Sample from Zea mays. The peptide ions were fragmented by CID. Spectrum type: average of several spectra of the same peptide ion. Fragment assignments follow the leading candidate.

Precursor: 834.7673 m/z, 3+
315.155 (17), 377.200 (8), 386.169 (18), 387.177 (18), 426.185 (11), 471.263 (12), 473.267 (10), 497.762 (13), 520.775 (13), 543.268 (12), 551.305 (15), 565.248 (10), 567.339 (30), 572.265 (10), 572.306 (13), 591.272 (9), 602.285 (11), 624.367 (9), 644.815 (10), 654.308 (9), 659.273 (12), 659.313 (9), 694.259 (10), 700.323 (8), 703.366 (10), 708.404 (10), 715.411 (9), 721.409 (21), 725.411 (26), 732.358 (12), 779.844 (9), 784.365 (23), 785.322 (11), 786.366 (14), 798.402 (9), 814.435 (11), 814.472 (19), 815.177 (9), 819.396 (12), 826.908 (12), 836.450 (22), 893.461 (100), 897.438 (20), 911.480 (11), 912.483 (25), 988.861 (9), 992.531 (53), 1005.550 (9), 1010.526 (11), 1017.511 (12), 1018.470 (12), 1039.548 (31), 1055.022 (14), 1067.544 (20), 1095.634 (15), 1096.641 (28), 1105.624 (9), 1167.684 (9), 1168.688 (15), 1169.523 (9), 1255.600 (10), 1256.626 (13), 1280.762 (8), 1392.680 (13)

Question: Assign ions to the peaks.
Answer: {"y_5": 551.305, "y_7 +AV": 721.409, "y_8 +D": 836.450, "y_9 +G": 893.461, "y_10 +V": 992.531, "y_11 +L": 1105.624, "y_14 +DN[Deamidated]G": 1392.680, "y_15²⁺ +A": 732.358, "b_6": 567.339, "b_7 +G": 624.367, "b_8 +T": 725.411, "b_9 +W": 911.480, "b_10 +Q": 1039.548, "y_8-NH3": 819.396}

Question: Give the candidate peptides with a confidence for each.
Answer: IPSVGLGTWQADN[Deamidated]GLVGDAVYAAVK
Posterior probability: 99%